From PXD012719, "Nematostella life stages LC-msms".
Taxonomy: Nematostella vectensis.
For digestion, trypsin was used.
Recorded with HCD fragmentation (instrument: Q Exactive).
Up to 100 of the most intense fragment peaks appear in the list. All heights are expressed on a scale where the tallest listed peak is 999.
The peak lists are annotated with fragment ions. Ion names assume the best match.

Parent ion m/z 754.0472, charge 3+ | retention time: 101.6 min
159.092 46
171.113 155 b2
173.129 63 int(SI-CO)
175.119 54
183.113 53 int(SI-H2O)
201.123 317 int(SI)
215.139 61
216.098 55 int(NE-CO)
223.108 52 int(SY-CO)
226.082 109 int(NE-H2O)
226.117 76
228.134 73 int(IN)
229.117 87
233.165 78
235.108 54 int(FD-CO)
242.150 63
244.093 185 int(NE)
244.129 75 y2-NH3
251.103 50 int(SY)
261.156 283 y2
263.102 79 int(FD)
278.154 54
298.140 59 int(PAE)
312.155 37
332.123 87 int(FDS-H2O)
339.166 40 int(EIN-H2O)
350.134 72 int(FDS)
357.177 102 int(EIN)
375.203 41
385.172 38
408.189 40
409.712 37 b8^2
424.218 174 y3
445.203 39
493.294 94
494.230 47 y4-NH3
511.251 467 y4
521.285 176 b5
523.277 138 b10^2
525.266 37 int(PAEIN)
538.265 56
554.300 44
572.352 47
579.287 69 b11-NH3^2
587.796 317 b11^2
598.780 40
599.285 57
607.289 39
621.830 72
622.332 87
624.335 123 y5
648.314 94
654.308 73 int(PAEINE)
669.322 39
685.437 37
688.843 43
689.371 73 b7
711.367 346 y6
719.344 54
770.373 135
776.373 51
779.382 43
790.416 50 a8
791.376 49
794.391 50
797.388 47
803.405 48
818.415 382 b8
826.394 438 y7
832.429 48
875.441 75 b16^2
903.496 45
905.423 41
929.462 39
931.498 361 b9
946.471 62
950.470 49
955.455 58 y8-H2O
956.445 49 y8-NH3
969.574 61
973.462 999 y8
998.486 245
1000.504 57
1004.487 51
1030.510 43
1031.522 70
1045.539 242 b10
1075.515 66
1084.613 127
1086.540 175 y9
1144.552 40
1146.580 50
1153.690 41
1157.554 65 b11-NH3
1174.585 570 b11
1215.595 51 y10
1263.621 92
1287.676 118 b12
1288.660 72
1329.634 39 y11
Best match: VAVNHPAEINEIFDSISYNK (confident)
Mods: none; Molecular formula: C101H154N26O33; Precursor error: +1.2 ppm; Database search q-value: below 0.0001; Protein: Aminopeptidase (NEMVEDRAFT_v1g179195, A7RL33); Protein positions: 456-475; Measured neutral mass: 2259.120 Da; Order not fixed by the main ion series: V1-A2, V3-H5, P6-A7, N19-K20